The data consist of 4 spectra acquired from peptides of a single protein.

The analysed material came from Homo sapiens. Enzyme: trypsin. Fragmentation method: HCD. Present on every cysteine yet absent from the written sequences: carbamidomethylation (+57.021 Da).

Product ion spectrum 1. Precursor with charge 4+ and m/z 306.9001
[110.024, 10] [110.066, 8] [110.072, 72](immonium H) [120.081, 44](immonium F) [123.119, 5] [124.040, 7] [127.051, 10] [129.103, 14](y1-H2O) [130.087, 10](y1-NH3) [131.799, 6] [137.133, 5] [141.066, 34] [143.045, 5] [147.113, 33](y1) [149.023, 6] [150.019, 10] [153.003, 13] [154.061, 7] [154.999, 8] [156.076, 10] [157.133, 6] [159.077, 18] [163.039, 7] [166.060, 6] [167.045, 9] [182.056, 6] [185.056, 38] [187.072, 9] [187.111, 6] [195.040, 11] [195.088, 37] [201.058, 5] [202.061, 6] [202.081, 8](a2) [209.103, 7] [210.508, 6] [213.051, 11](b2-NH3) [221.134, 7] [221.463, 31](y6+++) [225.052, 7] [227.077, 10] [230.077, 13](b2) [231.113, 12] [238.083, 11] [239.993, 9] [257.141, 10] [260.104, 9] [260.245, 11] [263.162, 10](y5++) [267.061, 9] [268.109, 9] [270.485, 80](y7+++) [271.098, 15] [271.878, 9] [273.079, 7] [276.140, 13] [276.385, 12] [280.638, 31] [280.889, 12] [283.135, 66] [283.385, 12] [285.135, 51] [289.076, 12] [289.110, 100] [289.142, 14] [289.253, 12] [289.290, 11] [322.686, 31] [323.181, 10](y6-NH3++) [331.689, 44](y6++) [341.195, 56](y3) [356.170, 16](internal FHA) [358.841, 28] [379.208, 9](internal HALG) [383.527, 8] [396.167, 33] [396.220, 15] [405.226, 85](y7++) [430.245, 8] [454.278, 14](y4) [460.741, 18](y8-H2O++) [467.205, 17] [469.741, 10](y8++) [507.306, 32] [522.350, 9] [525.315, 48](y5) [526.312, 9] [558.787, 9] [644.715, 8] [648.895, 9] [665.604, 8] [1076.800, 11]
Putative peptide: DNGEFHALGHK
Certainty: 99%
Competing matches: nothing close

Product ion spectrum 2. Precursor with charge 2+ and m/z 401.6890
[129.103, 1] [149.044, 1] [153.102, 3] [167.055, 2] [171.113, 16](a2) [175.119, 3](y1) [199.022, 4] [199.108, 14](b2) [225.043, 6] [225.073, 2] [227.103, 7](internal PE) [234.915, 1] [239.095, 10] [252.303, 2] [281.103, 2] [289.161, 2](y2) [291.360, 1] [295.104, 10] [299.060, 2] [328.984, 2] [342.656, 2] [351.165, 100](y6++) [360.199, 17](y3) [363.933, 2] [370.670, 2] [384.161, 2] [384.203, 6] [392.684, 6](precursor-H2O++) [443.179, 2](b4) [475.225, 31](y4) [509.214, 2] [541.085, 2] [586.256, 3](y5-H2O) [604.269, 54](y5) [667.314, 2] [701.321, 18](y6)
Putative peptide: TPEDANR
Certainty: 99%
Competing matches: nothing close

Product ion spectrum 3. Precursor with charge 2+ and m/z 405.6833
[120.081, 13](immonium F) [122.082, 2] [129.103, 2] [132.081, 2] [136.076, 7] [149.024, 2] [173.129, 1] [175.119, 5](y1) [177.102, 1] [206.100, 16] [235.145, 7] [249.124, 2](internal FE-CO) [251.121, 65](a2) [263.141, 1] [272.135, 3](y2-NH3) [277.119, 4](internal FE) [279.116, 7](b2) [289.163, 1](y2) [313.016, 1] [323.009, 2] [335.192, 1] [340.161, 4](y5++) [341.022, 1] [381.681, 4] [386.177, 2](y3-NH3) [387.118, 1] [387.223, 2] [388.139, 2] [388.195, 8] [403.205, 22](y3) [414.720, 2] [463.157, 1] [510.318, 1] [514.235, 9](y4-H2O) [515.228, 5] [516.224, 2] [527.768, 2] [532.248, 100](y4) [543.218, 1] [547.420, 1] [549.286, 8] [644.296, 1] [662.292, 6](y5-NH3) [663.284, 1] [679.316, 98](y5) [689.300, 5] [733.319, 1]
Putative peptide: MFENNR
Certainty: 99%
Competing matches: nothing close

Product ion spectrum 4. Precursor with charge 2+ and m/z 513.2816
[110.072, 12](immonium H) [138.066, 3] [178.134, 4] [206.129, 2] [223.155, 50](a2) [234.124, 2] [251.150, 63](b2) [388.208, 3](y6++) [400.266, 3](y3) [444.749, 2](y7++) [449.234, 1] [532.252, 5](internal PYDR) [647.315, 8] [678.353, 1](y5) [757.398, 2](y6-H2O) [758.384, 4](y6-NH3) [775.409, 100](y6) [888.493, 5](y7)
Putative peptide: HLPYDRPK
Certainty: 99%
Competing matches: nothing close

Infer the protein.
Apoptosis-inducing factor 3 (AIFM3, Q96NN9).

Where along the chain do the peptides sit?
DNGEFHALGHK (98-108), HLPYDRPK (230-237), TPEDANR (319-325), MFENNR (383-388).

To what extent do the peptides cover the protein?
A total of 32 of 605 residues (5%).